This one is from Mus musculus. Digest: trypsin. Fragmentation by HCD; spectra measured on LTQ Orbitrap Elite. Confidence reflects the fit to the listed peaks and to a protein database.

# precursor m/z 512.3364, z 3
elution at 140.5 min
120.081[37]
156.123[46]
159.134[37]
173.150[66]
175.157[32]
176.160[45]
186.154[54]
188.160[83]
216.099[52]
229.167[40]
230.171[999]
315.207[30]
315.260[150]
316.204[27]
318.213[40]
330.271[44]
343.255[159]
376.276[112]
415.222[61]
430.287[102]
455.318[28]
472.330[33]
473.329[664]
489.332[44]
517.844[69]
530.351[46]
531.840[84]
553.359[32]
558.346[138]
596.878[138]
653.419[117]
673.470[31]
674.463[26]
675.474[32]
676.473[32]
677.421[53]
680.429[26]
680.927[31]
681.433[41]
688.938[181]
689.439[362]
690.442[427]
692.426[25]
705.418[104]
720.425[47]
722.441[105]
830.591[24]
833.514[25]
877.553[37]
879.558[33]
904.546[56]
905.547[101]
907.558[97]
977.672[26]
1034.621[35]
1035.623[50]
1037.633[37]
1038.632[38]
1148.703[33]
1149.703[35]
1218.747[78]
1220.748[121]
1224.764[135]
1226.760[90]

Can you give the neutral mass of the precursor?
1533.987 Da, i.e. (m/z − 1.00728) × 3.

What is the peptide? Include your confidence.
[+229.1629]-LSQFK[+229.1629]PK[+229.1629]
How sure: 0.99
Alternative assignments: none found

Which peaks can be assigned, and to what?
230.171: intact tag, 473.329: y(2), 343.255: b(1), 315.260: a(1), 596.878: y(6)^2, 558.346: b(3), 376.276: y(1), 705.418: b(4), 430.287: b(2), 531.840: b(5)^2, 677.421: a(4), 720.425: int. SQFK[+229.1629], 530.351: a(3), 489.332: y(4)^2, 120.081: F immonium, 553.359: y(5)^2, 455.318: y(2)-18, 830.591: y(3)

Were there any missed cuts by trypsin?
Count: 0.

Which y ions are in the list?
y1, y2, y3, y4, y5 and y6.

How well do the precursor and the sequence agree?
The mass error is +1.5 ppm, as the calculated m/z is 512.3357.